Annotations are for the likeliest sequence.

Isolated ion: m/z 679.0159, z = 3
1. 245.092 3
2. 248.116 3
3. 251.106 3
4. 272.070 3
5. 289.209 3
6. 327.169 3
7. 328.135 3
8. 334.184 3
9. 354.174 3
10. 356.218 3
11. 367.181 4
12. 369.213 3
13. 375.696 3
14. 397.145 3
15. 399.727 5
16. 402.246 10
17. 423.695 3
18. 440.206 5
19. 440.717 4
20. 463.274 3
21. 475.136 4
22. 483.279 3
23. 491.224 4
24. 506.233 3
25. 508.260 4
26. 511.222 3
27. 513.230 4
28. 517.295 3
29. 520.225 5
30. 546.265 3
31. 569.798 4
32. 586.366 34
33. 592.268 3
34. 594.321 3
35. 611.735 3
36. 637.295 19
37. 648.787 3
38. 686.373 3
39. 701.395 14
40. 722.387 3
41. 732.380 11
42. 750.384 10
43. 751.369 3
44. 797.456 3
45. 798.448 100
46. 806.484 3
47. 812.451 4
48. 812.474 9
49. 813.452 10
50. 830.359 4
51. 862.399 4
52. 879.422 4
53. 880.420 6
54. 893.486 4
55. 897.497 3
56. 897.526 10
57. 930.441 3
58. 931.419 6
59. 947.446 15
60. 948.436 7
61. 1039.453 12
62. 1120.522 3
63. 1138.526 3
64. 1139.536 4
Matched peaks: 402.246 (y4); 586.366 (y6 +LA); 701.395 (y7 +D); 798.448 (y8 +P); 399.727 (y8^2); 897.526 (y9 +V); 508.260 (b4); 637.295 (b5 +E); 750.384 (b6 +I); 375.696 (b6^2); 879.422 (b7 +E); 440.206 (b7^2); 1039.453 (b8 +C[Carbamidomethyl]); 520.225 (b8^2); 1138.526 (b9 +V); 569.798 (y11-H2O^2); 248.116 (b2-H2O); 491.224 (b4-NH3); 732.380 (b6-H2O); 367.181 (b6-NH3^2); 862.399 (b7-NH3); 511.222 (b8-H2O^2); 1120.522 (b9-H2O); 722.387 (a6); 1139.536 (b9 13C)
Best candidate: QHIEEIEC[Carbamidomethyl]VVPDLAGVAR, probability 99%
PTMs: carbamidomethylation on C8 | Chemical formula: C87H143N25O29S | Error: +2.7 ppm | Matched intensity: 64% | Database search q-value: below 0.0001 | Species: Caulobacter vibrioides

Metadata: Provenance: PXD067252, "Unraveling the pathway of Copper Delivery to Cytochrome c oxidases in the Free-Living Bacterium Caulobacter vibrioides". Organism of origin: Caulobacter vibrioides NA1000. Conditions of this sample: strain: NA1000; material: whole cells. For digestion, trypsin was used. The mass spectrometer used for acquisition was timsTOF Pro.